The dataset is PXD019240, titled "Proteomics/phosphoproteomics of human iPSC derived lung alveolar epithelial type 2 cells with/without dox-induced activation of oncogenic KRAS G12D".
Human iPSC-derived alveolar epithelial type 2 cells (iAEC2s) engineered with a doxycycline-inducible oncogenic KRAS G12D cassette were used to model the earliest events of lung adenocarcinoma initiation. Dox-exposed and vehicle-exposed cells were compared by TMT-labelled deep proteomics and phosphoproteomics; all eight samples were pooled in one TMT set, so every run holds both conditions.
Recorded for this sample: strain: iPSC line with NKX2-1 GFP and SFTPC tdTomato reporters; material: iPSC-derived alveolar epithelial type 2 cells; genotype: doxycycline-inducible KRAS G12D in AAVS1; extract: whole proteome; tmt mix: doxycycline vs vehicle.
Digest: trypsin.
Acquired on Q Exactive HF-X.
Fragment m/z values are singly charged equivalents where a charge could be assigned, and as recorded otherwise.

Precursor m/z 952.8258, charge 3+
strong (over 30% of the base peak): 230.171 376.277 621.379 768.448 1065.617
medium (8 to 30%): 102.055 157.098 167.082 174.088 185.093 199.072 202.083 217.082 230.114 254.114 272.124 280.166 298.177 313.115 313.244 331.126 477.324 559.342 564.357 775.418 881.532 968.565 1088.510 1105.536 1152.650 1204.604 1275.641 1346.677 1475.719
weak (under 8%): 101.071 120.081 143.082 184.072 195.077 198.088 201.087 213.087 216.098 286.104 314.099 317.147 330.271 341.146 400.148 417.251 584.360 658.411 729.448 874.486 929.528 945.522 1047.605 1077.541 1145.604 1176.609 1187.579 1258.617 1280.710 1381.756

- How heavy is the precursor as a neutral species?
  The expression (m/z − 1.00728) × 3 evaluates to 2855.456 Da.

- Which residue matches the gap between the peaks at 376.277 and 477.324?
  The gap is 101.047, which matches threonine (T), residue mass 101.048.

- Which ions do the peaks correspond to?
  * 376.277 = y(1)
* 477.324 = y(2)
* 564.357 = y(3)
* 621.379 = y(4)
* 768.448 = y(5)
* 881.532 = y(6)
* 968.565 = y(7)
* 1065.617 = y(8)
* 1152.650 = y(9)
* 1280.710 = y(10)
* 1381.756 = y(11)
* 202.083 = b(2)
* 331.126 = b(3)
* 1105.536 = b(8)
* 1204.604 = b(9)
* 1275.641 = b(10)
* 1346.677 = b(11)
* 1475.719 = b(12)
* 1047.605 = y(8)-18
* 184.072 = b(2)-18
* 313.115 = b(3)-18
* 314.099 = b(3)-17
* 400.148 = b(4)-18
* 1088.510 = b(8)-17
* 1187.579 = b(9)-17
* 1258.617 = b(10)-17
* 174.088 = a(2)
* 1077.541 = a(8)
* 1176.609 = a(9)
* 143.082 = int(AA)
* 157.098 = int(SP-28)
* 167.082 = int(SP-18)
* 185.093 = int(SP)
* 198.088 = int(QS-18)
* 199.072 = int(SE-18)
* 201.087 = int(AE)
* 216.098 = int(QS)
* 217.082 = int(SE)
* 230.114 = int(TQ)
* 254.114 = int(AAE-18)
* 272.124 = int(AAE)
* 280.166 = int(PSL-18)
* 298.177 = int(PSL)
* 317.147 = int(TQS)
* 559.342 = int(SNK[+229.1629])
* 658.411 = int(SNK[+229.1629]V)
* 101.071 = Imm-Q
* 102.055 = Imm-E
* 120.081 = Imm-F
* 230.171 = intact tag

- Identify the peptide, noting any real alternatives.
  NSESESNK[+229.1629]VAAETQSPSLFGSTK[+229.1629]
Probability: 99%
Other contenders: none